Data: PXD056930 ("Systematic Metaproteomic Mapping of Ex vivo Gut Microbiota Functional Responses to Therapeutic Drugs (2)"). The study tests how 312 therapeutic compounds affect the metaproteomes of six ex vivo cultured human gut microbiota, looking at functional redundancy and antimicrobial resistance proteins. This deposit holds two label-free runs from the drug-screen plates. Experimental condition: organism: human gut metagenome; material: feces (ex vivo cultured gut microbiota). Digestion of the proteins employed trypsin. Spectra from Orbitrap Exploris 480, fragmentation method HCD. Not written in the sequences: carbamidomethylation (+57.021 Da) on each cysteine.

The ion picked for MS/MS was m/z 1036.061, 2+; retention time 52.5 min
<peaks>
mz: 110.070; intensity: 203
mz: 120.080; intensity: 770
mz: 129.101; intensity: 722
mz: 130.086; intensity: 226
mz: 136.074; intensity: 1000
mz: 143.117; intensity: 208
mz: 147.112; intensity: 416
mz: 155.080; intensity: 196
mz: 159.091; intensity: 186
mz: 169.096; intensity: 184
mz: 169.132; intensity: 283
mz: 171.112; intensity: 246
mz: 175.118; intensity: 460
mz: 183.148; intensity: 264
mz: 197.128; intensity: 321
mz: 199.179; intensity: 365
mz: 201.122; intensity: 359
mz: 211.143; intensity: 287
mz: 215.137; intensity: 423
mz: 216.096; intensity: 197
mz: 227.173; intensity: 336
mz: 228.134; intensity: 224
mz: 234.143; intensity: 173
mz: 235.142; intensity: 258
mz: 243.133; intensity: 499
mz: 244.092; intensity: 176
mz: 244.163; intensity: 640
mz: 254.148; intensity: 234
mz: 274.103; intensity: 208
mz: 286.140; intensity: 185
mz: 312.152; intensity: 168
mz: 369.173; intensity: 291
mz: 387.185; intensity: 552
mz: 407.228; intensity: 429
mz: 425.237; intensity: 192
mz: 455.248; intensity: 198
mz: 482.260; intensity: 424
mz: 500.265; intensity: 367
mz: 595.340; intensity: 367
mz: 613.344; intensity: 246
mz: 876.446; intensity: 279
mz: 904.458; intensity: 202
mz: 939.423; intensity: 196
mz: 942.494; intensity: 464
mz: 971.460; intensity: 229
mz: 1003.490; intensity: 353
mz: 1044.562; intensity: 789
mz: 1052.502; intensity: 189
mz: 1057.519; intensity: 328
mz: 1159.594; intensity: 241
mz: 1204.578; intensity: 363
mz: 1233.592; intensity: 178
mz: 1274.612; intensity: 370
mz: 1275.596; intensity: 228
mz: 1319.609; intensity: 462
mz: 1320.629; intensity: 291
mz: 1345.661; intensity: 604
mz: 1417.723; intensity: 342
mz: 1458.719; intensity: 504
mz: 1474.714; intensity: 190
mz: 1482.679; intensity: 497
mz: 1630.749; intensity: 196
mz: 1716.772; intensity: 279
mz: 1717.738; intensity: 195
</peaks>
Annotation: y1+ (147.11), y2+ (244.16), y3+ (407.23), y9+ (1044.56), y10+ (1159.59), y11+ (1274.61), y12+ (1345.66), y13+ (1458.72), b2+ (227.17), b5+ (500.27), b6+ (613.34), y1-H2O+ (129.10), y1-NH3+ (130.09), b5-H2O+ (482.26), b6-H2O+ (595.34), a2+ (199.18), internal DGT (274.10), internal LDG (286.14), internal LDGT (387.19), imm Y (136.07)
Plausible peptides:
1. LLDGTLLADDPLANEIYPK - 90%
Mods: none; Formula: C94H151N21O31; Matched intensity: 42%; Cleavages seen: 10 of 18; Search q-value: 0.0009